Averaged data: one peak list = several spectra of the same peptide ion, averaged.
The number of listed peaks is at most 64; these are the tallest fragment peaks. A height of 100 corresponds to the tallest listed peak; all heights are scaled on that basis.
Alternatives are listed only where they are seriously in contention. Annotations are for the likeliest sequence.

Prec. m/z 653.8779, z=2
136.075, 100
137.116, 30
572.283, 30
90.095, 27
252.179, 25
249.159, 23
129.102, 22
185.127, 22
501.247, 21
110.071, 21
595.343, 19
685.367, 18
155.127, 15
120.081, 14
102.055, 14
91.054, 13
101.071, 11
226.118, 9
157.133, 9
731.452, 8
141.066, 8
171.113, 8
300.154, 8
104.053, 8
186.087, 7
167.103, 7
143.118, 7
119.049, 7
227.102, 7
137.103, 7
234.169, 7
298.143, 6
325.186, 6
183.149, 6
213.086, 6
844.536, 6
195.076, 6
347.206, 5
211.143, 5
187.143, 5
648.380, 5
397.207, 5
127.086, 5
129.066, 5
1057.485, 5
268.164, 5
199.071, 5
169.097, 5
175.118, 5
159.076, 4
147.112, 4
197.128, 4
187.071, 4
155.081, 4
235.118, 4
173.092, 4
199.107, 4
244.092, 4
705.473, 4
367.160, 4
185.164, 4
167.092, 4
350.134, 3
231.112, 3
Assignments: 185.127 -> y1 +R(+10), 595.343 -> y5, 731.452 -> y6 +K(+8), 844.536 -> y7 +L, 171.113 -> b2 +LG, 300.154 -> b3 +E, 143.118 -> a2, 350.134 -> GEY internal, 102.055 -> imm(E), 136.075 -> imm(Y)
Proposed sequence: LGEYLK(+8)PLAER(+10)
P(correct): 99%
Mods: a heavy SILAC label on K6 and a heavy SILAC label on R11; Molecular formula: C47[13C]12H97N9[15N]6O17; Calculated monoisotopic mass: 1305.7412 Da; Protein's organism: Escherichia coli; Residues whose order the peaks leave open: L1-G2, P7-E10

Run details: This one is from Escherichia coli. How were the ions fragmented? By HCD.